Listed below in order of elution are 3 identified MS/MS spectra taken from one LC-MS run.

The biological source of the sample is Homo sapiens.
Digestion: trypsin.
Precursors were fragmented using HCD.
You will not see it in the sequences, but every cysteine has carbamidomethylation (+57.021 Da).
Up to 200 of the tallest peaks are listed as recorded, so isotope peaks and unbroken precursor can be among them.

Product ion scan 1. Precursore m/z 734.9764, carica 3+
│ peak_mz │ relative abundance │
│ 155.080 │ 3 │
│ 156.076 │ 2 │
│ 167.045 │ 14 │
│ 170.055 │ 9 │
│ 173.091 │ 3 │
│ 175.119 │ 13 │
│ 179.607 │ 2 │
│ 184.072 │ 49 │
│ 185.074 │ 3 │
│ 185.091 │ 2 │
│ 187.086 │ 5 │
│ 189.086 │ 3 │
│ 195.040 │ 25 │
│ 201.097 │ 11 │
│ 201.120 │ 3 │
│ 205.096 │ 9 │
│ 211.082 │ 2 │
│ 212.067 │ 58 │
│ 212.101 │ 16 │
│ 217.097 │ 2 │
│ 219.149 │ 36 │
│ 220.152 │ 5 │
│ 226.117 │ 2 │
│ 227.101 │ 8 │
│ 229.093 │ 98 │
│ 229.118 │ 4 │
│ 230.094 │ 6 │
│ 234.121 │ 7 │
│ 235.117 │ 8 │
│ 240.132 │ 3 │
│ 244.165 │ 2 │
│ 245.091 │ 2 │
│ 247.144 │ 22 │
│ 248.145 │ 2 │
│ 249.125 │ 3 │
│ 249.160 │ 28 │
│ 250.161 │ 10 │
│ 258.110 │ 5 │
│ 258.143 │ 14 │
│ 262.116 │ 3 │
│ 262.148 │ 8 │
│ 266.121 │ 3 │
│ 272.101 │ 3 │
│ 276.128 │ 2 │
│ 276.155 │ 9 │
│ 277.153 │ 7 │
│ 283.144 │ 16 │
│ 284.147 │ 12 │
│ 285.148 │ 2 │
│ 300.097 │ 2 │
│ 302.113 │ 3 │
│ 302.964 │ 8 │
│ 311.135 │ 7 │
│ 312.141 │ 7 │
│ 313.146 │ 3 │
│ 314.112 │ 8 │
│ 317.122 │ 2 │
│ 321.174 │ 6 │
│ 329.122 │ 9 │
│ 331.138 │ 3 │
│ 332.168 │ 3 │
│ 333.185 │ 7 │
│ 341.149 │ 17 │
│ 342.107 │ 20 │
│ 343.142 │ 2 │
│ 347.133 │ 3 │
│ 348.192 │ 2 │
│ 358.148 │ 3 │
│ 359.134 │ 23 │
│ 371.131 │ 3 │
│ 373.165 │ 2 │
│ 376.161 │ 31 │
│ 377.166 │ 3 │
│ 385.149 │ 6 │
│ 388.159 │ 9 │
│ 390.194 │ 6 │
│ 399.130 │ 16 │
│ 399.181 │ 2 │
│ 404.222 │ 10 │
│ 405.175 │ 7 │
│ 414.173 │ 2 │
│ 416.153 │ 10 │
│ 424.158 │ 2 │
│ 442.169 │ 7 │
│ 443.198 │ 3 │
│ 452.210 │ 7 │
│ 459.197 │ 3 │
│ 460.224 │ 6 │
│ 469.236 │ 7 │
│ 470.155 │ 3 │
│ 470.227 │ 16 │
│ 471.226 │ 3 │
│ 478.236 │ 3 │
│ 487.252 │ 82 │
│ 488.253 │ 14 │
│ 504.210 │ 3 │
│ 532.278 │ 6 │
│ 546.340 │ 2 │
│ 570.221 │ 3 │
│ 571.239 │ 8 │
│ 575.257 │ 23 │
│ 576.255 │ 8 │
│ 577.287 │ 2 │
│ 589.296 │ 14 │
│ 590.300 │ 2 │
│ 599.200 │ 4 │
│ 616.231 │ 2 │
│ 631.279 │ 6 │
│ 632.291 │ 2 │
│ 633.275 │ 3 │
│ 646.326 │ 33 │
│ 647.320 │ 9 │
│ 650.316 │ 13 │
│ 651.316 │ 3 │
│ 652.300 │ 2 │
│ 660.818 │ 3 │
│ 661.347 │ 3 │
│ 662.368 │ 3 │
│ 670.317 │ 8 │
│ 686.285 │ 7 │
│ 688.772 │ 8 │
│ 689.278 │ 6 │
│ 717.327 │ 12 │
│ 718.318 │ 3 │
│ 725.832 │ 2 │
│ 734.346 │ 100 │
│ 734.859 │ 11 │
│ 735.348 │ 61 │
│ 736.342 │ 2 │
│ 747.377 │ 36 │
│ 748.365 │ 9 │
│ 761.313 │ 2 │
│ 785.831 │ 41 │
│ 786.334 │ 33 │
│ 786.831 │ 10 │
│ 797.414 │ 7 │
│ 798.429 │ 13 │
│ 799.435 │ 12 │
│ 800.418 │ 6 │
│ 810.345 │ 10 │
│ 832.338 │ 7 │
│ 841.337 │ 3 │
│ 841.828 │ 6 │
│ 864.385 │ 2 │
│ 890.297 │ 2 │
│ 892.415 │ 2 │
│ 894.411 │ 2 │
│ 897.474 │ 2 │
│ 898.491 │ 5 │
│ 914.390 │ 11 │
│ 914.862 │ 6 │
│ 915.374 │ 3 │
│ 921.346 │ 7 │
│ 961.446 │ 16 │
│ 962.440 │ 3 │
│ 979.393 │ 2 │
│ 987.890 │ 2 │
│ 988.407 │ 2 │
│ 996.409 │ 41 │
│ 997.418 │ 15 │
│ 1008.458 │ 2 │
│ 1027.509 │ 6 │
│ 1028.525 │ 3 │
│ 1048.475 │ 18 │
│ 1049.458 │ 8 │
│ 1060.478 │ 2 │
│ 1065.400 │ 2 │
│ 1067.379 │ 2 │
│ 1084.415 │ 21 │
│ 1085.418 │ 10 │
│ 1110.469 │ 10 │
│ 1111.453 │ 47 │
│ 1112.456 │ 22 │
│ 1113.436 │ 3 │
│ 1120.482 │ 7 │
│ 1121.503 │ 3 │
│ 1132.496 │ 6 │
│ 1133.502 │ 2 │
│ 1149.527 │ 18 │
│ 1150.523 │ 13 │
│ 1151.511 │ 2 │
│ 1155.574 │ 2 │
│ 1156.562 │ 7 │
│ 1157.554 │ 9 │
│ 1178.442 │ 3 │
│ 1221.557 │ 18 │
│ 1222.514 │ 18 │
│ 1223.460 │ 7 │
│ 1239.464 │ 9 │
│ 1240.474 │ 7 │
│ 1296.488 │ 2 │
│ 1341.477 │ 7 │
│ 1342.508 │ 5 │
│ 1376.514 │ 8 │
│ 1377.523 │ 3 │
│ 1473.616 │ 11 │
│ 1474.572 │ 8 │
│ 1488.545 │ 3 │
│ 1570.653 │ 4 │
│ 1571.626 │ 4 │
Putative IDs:
1. NNFGAEPPHQN[Deamidated]GECYPNEK: 95%
Molecular formula: C93H131N27O34S; Theoretical neutral mass: 2201.9072 Da; Intensity explained: 37%; From protein: Heat shock protein 105 kDa (HSPH1, Q92598); Observed mass: 2201.907 Da
Peaks accounted for: y3-NH3²⁺ at 187.086, a2 at 201.097, b2-H2O at 211.082, b2-NH3 at 212.067, b2 at 229.093, b2 13C at 230.094, internal-GAE at 258.110, y2-H2O at 258.143, y2 at 276.155, b3-H2O at 358.148, b3-NH3 at 359.134, y3-NH3 at 373.165, b3 at 376.161, b3 13C at 377.166, y3 at 390.194, internal-FGAE at 405.175, b4-NH3 at 416.153, y4-H2O at 469.236, y4-NH3 at 470.227, y4 at 487.252, y4 13C at 488.253, internal-YPNE at 504.210, internal-PPHQN[Deamidated] at 575.257, internal-PPHQN[Deamidated] 13C at 576.255, b6-NH3 at 616.231, b6 at 633.275, y5 at 650.316, y5 13C at 651.316, y11²⁺ at 688.772, y11²⁺ 13C at 689.278, y13²⁺ at 785.831, y13²⁺ 13C at 786.334, y13²⁺ 13C2 at 786.831, y6 at 810.345, y14-H2O²⁺ at 841.337, y14-NH3²⁺ at 841.828, y16²⁺ at 914.390, y8-NH3 at 979.393, y8 at 996.409, y8 13C at 997.418, y9 at 1111.453, y9 13C at 1112.456, y12 at 1473.616, y13 at 1570.653

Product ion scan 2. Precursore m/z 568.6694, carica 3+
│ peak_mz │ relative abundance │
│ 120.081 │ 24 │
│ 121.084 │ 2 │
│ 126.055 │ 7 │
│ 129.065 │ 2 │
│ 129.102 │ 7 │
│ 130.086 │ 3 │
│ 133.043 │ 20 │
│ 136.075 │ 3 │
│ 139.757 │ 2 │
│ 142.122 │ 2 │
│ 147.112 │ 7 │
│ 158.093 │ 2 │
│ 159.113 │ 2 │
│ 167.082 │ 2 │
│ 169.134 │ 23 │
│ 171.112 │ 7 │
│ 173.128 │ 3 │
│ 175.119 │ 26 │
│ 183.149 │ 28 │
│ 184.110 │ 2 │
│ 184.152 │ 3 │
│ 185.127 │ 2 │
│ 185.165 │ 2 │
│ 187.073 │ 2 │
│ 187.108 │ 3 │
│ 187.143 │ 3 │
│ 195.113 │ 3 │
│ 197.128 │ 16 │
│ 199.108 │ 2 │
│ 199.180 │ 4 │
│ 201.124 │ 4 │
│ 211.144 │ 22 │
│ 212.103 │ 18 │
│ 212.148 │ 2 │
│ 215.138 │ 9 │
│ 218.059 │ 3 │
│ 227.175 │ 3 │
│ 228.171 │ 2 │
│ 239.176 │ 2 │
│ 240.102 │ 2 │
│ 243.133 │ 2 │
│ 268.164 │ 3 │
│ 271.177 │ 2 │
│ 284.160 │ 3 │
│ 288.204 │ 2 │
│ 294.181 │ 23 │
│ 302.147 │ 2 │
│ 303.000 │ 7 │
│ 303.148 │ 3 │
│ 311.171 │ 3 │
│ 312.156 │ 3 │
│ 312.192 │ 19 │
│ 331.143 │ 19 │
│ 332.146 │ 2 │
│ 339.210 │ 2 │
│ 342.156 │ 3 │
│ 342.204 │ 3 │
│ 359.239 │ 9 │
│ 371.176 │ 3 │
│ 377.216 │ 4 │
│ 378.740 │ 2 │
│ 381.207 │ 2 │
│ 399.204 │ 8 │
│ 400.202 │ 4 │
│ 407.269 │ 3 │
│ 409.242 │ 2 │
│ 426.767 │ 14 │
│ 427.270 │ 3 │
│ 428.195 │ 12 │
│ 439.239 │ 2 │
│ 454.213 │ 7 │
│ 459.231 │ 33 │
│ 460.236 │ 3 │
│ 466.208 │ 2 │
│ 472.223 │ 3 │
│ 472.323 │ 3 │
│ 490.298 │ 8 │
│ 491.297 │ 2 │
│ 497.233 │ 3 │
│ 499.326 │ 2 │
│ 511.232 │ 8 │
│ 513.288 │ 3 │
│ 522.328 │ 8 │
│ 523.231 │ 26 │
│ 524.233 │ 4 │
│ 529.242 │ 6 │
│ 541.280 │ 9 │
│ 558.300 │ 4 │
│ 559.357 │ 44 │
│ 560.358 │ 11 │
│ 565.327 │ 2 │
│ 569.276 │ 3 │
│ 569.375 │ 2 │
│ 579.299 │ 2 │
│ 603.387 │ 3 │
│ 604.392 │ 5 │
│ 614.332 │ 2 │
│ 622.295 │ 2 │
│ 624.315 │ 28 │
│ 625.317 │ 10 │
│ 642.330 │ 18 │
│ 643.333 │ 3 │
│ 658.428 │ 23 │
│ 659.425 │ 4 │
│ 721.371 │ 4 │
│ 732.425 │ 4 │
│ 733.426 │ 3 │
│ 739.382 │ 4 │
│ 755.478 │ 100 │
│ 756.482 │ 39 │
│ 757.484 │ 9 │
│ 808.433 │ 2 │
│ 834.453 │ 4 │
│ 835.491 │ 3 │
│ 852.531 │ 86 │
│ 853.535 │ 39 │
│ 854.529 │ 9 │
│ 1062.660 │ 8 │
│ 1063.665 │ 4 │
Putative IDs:
1. IGCPLTPLPPVSIAIR: 99%
Molecular formula: C78H134N20O20S; Theoretical neutral mass: 1702.9804 Da; Intensity explained: 73%; From protein: Rab3 GTPase-activating protein catalytic subunit (RAB3GAP1, Q15042); Observed mass: 1702.986 Da
Peaks accounted for: imm(C(cam)) at 133.043, y1-NH3 at 158.093, internal-VS-CO at 159.113, internal-PV-CO at 169.134, b2 at 171.112, internal-SI-CO at 173.128, y1 at 175.119, internal-PL-CO at 183.149, internal-PL-CO 13C at 184.152, internal-IA at 185.127, internal-VS at 187.108, internal-LT-CO at 187.143, internal-PP at 195.113, internal-PV at 197.128, internal-TP at 199.108, internal-SI at 201.124, internal-PL at 211.144, internal-PL 13C at 212.148, internal-LT at 215.138, internal-GC at 218.059, y2-NH3 at 271.177, internal-PVS at 284.160, y2 at 288.204, internal-PPV at 294.181, a3 at 303.148, internal-PLT at 312.192, b3 at 331.143, b3 13C at 332.146, y3 at 359.239, internal-CPL at 371.176, a4 at 400.202, internal-PLTP at 409.242, y8²⁺ at 426.767, y8²⁺ 13C at 427.270, b4 at 428.195, internal-CPLT at 472.223, y4 at 472.323, a5 at 513.288, internal-PLTPL at 522.328, b5 at 541.280, y5 at 559.357, y5 13C at 560.358, a6 at 614.332, b6-H2O at 624.315, b6-H2O 13C at 625.317, b6 at 642.330, b6 13C at 643.333, y6 at 658.428, y6 13C at 659.425, b7-H2O at 721.371, b7 at 739.382, y7 at 755.478, y7 13C at 756.482, y7 13C2 at 757.484, b8-H2O at 834.453, y8-NH3 at 835.491, y8 at 852.531, y8 13C at 853.535, y10 at 1062.660, y10 13C at 1063.665

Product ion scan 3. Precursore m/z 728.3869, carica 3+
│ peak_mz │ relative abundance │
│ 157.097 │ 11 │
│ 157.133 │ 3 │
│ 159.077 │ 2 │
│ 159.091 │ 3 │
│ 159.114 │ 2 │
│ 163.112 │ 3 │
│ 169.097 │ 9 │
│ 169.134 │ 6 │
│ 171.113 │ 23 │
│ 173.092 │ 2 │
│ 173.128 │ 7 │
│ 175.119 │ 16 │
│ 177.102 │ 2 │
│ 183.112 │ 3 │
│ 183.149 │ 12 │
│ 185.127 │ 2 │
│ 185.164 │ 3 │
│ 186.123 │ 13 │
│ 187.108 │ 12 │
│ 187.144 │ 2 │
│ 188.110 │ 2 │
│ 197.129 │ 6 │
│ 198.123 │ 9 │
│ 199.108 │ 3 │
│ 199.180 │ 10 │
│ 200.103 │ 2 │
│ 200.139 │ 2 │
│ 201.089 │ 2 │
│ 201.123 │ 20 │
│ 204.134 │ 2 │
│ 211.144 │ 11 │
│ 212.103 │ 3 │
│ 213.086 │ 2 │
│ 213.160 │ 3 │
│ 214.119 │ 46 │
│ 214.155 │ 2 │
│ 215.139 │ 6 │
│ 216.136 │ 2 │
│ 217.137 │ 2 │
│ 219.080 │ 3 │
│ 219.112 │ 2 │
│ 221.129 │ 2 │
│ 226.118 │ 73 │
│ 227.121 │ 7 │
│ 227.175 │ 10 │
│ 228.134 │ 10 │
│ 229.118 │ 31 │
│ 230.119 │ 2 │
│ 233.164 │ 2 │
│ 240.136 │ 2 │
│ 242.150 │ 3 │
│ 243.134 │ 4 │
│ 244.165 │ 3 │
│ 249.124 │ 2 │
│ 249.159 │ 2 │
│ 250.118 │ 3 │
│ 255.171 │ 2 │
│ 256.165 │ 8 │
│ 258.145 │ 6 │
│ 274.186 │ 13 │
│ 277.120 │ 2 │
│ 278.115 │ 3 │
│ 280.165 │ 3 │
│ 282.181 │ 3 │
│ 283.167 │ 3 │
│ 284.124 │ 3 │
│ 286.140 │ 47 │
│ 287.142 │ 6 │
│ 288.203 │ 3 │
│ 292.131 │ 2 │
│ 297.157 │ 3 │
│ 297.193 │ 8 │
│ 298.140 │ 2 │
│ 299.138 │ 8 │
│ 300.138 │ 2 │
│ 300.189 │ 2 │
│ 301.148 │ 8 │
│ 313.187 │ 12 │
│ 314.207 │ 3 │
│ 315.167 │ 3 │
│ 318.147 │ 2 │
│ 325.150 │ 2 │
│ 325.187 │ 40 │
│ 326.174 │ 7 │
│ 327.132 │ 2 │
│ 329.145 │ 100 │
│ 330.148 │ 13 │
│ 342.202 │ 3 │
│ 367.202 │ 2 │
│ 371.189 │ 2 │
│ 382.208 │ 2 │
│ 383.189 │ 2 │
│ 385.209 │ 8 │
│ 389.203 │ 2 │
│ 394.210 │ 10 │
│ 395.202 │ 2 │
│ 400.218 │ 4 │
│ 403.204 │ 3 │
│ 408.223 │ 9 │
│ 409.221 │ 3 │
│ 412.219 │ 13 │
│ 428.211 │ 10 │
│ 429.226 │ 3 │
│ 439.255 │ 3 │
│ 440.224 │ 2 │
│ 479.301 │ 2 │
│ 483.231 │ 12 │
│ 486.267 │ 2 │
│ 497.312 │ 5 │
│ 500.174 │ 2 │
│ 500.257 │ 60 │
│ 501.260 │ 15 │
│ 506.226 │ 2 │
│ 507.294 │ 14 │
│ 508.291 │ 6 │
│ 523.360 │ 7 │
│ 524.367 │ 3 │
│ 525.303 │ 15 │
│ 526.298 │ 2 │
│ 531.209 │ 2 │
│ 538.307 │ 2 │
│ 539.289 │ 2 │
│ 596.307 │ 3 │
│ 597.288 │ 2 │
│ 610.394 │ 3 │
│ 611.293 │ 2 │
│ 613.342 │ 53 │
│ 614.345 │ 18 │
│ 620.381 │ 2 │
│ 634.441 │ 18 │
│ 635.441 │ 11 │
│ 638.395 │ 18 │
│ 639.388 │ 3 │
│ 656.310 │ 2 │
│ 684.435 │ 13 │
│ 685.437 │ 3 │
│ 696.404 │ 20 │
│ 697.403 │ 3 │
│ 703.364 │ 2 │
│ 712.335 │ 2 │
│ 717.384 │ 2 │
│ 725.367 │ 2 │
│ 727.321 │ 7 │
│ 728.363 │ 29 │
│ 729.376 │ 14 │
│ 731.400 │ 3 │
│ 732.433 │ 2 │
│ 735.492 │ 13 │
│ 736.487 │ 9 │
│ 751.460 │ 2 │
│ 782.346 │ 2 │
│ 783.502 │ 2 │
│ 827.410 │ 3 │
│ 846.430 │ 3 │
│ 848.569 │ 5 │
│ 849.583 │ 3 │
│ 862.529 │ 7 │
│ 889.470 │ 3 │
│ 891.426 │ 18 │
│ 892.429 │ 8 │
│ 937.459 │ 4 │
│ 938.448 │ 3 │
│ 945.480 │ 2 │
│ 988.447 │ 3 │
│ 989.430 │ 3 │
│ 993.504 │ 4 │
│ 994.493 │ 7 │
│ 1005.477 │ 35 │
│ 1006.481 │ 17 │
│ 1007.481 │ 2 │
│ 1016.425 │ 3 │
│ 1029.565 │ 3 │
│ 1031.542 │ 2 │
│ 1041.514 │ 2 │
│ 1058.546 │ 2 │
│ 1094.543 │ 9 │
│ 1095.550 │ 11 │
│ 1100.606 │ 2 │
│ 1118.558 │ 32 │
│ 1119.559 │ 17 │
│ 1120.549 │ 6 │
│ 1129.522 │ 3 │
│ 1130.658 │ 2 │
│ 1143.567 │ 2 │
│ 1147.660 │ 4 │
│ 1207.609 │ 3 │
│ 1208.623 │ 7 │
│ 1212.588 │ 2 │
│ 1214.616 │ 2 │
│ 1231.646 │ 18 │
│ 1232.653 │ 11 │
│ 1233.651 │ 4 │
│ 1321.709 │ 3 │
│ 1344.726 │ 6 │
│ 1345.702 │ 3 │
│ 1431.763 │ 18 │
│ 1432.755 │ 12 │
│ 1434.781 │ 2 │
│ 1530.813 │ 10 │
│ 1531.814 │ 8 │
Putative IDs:
1. [Carbamyl]-GLDVPQVSLIINYDLPNNR: 99%
Molecular formula: C96H155N27O31; Theoretical neutral mass: 2182.1382 Da; Intensity explained: 42%; From protein: Eukaryotic initiation factor 4A-III (EIF4A3, P38919); Observed mass: 2182.139 Da
Peaks accounted for: y1 at 175.119, a2 at 186.123, b2 at 214.119, internal-VSL-H2O at 282.181, internal-QVS-H2O at 297.157, internal-VSL at 300.189, a3 at 301.148, internal-SLI at 314.207, internal-QVS at 315.167, internal-VPQ at 325.187, b3 at 329.145, b3 13C at 330.148, a4 at 400.218, y3 at 403.204, internal-PQVS at 412.219, b4 at 428.211, y4-NH3 at 483.231, y4 at 500.257, y4 13C at 501.260, internal-INYD at 506.226, internal-PQVSL at 525.303, y5 at 613.342, y5 13C at 614.345, y7 at 891.426, y7 13C at 892.429, y8-NH3 at 988.447, y8 at 1005.477, y8 13C at 1006.481, y8 13C2 at 1007.481, y9 at 1118.558, y9 13C at 1119.559, y10-NH3 at 1214.616, y10 at 1231.646, y10 13C at 1232.653, y10 13C2 at 1233.651, y11 at 1344.726, y12 at 1431.763, y12 13C at 1432.755, y13 at 1530.813, y13 13C at 1531.814